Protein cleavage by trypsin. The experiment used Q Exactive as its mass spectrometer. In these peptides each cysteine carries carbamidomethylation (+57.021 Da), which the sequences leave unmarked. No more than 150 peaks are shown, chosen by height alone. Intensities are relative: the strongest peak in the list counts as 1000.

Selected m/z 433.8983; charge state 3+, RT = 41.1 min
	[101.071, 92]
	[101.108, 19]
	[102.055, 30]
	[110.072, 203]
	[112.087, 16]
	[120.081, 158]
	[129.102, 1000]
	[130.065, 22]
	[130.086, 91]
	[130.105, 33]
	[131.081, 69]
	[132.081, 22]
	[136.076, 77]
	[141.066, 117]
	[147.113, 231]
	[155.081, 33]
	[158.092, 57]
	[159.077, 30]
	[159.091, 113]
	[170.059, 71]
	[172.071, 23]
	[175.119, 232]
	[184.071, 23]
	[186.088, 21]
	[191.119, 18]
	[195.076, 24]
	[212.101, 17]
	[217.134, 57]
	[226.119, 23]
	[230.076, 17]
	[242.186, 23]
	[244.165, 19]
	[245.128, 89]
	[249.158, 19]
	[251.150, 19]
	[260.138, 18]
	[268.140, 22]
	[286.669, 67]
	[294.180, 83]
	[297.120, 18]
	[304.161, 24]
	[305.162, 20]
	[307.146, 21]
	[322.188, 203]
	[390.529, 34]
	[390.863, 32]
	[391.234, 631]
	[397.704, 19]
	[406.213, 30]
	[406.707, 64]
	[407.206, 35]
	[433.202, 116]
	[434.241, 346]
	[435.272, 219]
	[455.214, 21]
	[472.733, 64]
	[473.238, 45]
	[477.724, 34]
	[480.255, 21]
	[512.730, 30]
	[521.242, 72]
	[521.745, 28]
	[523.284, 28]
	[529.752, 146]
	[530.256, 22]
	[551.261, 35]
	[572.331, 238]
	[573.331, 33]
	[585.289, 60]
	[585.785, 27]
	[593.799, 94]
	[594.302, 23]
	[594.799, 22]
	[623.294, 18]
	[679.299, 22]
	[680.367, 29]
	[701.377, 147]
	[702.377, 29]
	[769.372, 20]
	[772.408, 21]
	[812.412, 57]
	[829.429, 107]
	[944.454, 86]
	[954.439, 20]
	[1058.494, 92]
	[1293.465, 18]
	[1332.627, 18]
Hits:
  LKNDQEHLFR	secure
Molecular formula: C57H90N18O17
Precursor error: -0.0 ppm
Share of listed intensity explained: 38%
Backbone bonds with an ion: 8 of 9
Neutral mass: 1298.673 Da
Order not fixed by the main ion series: H7-L8
Fragment ions: Imm-Q = 101.071 | Imm-K = 101.108 | Imm-E = 102.055 | Imm-H = 110.072 | Imm-R-NH3 = 112.087 | Imm-F = 120.081 | y1-NH3 = 158.092 | y1 = 175.119 | b2 = 242.186 | y4++ = 286.669 | y2 = 322.188 | y6-H2O++ = 406.213 | y6-NH3++ = 406.707 | y6-NH3++ 13C = 407.206 | y7++ = 472.733 | y7++ 13C = 473.238 | y8-NH3++ = 521.242 | y8-NH3++ 13C = 521.745 | y8++ = 529.752 | y8++ 13C = 530.256 | y4 = 572.331 | y4 13C = 573.331 | y9-NH3++ = 585.289 | y9-NH3++ 13C = 585.785 | y9++ = 593.799 | y9++ 13C = 594.302 | y9++ 13C2 = 594.799 | y5 = 701.377 | y5 13C = 702.377 | y6-NH3 = 812.412 | y6 = 829.429 | y7 = 944.454 | y8 = 1058.494